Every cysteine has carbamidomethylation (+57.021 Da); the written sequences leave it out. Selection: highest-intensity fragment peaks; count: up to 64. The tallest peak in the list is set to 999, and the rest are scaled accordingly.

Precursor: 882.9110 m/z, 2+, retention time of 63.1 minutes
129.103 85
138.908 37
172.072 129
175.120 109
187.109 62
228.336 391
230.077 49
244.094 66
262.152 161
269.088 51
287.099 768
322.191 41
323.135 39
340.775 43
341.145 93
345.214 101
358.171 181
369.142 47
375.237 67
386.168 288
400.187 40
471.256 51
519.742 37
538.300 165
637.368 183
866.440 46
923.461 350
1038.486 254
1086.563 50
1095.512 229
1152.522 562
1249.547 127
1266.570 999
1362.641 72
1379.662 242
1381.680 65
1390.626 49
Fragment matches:
| m/z | ion |
|---|---|
| 175.120 | y1 +R |
| 262.152 | y2 +S |
| 375.237 | y3 +I |
| 538.300 | y4 +Y |
| 637.368 | y5 +V |
| 866.440 | y7 +ND |
| 923.461 | y8 +G |
| 1038.486 | y9 +D |
| 519.742 | y9++ |
| 1095.512 | y10 +G |
| 1152.522 | y11 +G |
| 1266.570 | y12 +N |
| 1379.662 | y13 +I |
| 172.072 | b2 +GN |
| 287.099 | b3 +D |
| 386.168 | b4 +V |
| 1249.547 | y12-NH3 |
| 1362.641 | y13-NH3 |
| 269.088 | b3-H2O |
| 369.142 | b4-NH3 |
| 358.171 | a4 |
| 230.077 | internal ND |
Call: GNDVINGGDGNDVYISR [99%]
Mods: none | Precursor error: -0.0 ppm | Explained intensity: 81% | Backbone bonds with an ion: 14 of 16 | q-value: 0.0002 | Residues whose order the peaks leave open: G1-N2, N11-D12

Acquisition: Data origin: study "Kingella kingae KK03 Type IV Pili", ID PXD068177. The sample was sourced from Kingella kingae PYKK081. The sample: strain: KK03; genotype: wild type; material: purified type IV pili; medium: chocolate agar. Cleavage enzyme: trypsin. Acquisition instrument: Orbitrap Exploris 480.